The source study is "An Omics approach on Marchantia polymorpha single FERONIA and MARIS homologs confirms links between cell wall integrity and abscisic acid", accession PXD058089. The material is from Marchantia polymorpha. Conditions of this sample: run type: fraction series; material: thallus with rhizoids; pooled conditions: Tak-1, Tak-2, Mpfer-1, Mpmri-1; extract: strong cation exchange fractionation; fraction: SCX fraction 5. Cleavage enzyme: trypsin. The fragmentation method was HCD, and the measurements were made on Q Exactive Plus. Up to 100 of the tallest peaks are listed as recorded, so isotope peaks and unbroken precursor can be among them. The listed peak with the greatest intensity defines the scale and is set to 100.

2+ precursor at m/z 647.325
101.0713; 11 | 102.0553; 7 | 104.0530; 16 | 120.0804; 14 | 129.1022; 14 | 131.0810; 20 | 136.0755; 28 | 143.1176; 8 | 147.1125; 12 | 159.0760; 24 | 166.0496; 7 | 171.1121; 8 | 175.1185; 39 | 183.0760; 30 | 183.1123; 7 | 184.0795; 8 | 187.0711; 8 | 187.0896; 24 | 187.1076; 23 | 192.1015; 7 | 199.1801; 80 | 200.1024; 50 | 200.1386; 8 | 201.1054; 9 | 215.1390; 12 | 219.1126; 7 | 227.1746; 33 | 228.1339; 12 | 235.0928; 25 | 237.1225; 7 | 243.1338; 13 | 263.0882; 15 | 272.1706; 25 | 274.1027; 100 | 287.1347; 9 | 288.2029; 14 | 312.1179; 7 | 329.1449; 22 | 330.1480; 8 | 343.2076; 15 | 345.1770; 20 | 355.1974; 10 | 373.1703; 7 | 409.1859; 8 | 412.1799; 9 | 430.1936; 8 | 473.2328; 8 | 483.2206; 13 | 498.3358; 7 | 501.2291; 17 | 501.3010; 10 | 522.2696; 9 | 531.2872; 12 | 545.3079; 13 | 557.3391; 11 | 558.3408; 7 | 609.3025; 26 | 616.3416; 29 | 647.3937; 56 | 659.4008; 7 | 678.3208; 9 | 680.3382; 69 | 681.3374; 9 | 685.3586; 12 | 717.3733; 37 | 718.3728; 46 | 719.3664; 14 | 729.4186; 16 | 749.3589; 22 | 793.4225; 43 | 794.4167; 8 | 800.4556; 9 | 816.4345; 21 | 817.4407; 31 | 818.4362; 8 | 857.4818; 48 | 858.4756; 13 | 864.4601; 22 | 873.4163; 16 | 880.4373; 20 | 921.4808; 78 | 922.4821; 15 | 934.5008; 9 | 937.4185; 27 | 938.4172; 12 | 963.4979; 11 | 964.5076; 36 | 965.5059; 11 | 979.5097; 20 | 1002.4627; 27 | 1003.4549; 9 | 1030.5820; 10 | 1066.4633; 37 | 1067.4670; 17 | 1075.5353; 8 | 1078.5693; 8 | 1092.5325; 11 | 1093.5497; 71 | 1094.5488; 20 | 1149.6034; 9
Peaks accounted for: 175.1185 (y1 +R) | 409.1859 (y3 +M(ox)S) | 522.2696 (y4 +L) | 609.3025 (y5 +S) | 680.3382 (y6 +A) | 793.4225 (y7 +I) | 864.4601 (y8 +A) | 921.4808 (y9 +G) | 159.0760 (b2 +SA) | 274.1027 (b3 +D) | 373.1703 (b4 +V) | 430.1936 (b5 +G) | 501.2291 (b6 +A) | 616.3416 (y6-CH4SO) | 800.4556 (y8-CH4SO) | 857.4818 (y9-CH4SO) | 412.1799 (b5-H2O) | 483.2206 (b6-H2O) | 131.0810 (a2) | 345.1770 (a4) | 473.2328 (a6) | 228.1339 (VGA internal) | 104.0530 (Imm-M) | 681.3374 (y6 M+1) | 922.4821 (y9 M+1)
Ranked matches:
  SADVGAIASLM(ox)SR | 99%
Mods: oxidation on M11 | Molecular formula: C52H92N16O20S | Intensity explained: 33% | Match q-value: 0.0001 | Order not fixed by the main ion series: S1-A2, M11-S12